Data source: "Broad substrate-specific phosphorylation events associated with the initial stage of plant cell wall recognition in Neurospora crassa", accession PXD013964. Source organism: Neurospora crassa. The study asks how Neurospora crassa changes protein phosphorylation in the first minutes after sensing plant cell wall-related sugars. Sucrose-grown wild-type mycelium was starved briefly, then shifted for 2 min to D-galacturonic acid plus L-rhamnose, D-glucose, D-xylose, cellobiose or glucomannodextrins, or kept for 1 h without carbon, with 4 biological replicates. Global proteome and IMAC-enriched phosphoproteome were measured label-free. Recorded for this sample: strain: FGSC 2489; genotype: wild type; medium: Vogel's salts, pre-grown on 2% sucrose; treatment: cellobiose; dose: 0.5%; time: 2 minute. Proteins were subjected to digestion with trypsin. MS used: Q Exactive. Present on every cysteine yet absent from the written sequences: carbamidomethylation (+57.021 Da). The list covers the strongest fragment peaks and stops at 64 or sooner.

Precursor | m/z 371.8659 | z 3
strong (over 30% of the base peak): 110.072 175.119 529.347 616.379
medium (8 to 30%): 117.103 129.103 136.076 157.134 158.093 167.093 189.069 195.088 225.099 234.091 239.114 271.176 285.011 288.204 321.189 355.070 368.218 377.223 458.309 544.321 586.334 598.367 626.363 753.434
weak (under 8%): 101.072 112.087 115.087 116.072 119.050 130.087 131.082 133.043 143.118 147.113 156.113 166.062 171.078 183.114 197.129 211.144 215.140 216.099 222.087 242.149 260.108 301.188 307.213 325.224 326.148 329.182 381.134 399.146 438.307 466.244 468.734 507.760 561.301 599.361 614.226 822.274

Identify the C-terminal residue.
The residue is arginine (R).

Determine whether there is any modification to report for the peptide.
No, nothing to report.

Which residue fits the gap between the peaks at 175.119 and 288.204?
It works out to 113.085, which fits leucine or isoleucine (L/I) (residue mass 113.084).

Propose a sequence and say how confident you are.
VCTHSAGLIR
Reliability: 99%

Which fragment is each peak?
110.07 Imm-H, 112.09 Imm-R-NH3, 133.04 Imm-C(cam), 158.09 y1-NH3+, 175.12 y1+, 216.10 SAG internal, 225.10 HS internal, 239.11 TH internal, 242.15 AGL internal, 260.11 b2+, 271.18 y2-NH3+, 288.20 y2+, 326.15 THS internal, 329.18 SAGL internal, 368.22 y7-H2O++, 377.22 y7++, 381.13 CTH-H2O internal, 399.15 CTH internal, 458.31 y4+, 507.76 y9++, 529.35 y5+, 598.37 y6-H2O+, 616.38 y6+, 753.43 y7+

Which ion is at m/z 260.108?
The peak at m/z 260.108 is the ion b2+, which here means the first 2 residues (VC), charge 1+.

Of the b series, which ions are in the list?
b2.

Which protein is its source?
Small ribosomal subunit protein uS14 (rps-29, Q9C2P2), residues 23 to 32.